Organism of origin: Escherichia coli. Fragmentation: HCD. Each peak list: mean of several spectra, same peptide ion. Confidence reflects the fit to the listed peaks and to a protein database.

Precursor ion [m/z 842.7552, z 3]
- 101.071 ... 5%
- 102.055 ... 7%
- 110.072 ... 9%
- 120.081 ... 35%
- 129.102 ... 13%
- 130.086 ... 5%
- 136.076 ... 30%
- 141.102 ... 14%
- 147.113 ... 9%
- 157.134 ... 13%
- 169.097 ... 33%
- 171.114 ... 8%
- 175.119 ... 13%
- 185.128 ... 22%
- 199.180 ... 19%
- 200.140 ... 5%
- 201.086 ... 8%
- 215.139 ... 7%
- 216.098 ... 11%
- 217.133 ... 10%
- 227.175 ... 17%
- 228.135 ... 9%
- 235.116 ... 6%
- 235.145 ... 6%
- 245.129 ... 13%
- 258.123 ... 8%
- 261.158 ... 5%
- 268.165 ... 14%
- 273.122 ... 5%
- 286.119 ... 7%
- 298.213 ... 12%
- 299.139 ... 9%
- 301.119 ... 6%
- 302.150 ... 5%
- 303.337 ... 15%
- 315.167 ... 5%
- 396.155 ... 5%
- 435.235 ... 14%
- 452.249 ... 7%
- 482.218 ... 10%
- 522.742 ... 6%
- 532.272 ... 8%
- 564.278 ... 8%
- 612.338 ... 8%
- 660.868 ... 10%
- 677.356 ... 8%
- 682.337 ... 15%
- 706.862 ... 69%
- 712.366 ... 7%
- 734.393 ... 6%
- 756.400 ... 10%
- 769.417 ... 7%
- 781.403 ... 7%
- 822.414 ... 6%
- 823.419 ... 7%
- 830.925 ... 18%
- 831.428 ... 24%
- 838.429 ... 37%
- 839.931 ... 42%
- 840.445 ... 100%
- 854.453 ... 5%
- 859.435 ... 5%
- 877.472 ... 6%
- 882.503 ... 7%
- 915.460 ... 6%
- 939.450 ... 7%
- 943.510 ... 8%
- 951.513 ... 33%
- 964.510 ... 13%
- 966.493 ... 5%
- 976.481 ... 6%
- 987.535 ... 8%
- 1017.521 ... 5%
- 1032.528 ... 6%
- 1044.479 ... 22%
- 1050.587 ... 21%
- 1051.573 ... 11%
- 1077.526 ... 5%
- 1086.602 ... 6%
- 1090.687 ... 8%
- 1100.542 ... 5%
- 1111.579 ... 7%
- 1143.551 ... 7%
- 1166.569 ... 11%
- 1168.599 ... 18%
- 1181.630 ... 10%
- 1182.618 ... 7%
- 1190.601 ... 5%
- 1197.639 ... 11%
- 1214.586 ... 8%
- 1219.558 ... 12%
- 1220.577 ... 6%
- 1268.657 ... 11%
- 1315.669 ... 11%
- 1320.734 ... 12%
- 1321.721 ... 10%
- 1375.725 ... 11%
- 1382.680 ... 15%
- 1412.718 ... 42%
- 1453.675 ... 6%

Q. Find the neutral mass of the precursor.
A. Mass (neutral) 2525.244 Da, computed as (m/z − 1.00728) × 3.

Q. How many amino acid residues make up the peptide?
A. A total of 23 residues.

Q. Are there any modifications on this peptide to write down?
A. No, nothing to report.

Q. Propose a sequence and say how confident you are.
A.
#1 ENSSDVSKAPVPFGFSSLLEPYR	firm

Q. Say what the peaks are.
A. a1 102.055, imm. F 120.081, imm. Y 136.076, y1 175.119, a2 216.098, int. APV 268.165, int. PFG 302.150, y3 435.235, y4 564.278, y5 677.356, y12++ 706.862, y13++ 756.400, y15++ 840.445, y7 877.472, y8 964.510, y9 1111.579, y10 1168.599, y22-NH3++ 1190.601, y11 1315.669, y12 1412.718

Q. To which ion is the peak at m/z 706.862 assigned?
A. mz=706.862; ion=y12++; description=the last 12 residues (PFGFSSLLEPYR), charge 2+

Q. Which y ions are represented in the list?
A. y1, y3, y4, y5, y7, y8, y9, y10, y11, y12, y13 and y15.

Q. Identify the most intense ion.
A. The ion at m/z 840.445 is y15++, corresponding to the last 15 residues (APVPFGFSSLLEPYR), charge 2+.